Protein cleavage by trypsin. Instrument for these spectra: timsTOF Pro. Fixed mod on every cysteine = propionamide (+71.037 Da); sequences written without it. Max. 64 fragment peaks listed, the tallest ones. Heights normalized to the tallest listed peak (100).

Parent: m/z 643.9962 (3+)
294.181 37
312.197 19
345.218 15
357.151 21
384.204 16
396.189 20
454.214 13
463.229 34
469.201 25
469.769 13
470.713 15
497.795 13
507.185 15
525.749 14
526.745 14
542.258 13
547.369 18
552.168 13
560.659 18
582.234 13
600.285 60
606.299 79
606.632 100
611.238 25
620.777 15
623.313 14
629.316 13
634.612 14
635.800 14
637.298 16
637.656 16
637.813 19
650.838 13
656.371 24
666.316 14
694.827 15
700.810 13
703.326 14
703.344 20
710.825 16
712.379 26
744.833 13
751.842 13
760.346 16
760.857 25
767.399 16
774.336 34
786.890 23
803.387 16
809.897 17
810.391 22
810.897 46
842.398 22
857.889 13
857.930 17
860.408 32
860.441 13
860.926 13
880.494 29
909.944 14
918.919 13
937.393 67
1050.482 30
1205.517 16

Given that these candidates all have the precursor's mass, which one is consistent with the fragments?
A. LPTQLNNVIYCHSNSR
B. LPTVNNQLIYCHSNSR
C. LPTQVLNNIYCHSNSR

B; LPTVNNQLIYCHSNSR.

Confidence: 99%
Fragment matches:
b3-H2O	294.18
b3	312.20
internal NNQ	357.15
y4	463.23
y7^2	469.20
y8^2	525.75
y5	600.29
y15^3	606.30
y15^3+i	606.63
y10-H2O^2	637.30
y10-NH3^2	637.81
y11-NH3^2	694.83
y11^2	703.34
y12-NH3^2	751.84
y12^2	760.35
b7	767.40
y6	774.34
y13^2	809.90
y14^2	860.41
b8	880.49
y7	937.39
y8	1050.48